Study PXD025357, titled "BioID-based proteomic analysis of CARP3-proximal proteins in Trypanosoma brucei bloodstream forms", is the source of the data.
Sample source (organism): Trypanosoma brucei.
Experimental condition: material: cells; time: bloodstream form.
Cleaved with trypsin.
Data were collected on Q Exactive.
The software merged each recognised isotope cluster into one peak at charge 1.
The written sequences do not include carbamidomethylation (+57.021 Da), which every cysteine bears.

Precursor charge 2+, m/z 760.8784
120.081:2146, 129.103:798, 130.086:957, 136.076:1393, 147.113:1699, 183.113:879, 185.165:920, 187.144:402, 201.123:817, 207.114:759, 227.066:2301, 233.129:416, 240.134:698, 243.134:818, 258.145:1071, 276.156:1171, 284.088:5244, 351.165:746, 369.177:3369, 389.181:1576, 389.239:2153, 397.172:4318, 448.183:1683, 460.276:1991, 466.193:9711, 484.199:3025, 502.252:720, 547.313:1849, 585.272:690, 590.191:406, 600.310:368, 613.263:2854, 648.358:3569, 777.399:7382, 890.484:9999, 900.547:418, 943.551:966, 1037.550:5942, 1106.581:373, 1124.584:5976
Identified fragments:
147.113,y1
276.156,y2
389.239,y3
460.276,y4
547.313,y5
648.358,y6
777.399,y7
890.484,y8
1037.550,y9
1124.584,y10
227.066,b2
284.088,b3
397.172,b4
484.199,b5
129.103,y1-H2O
130.086,y1-NH3
258.145,y2-H2O
1106.581,y10-H2O
466.193,b5-H2O
613.263,b6-H2O
369.177,a4
183.113,internal-LS-H2O
201.123,internal-LS
243.134,internal-LE
120.081,imm. F
Proposed peptide: EN[-17.0265]GLSFLETSALEK, moderate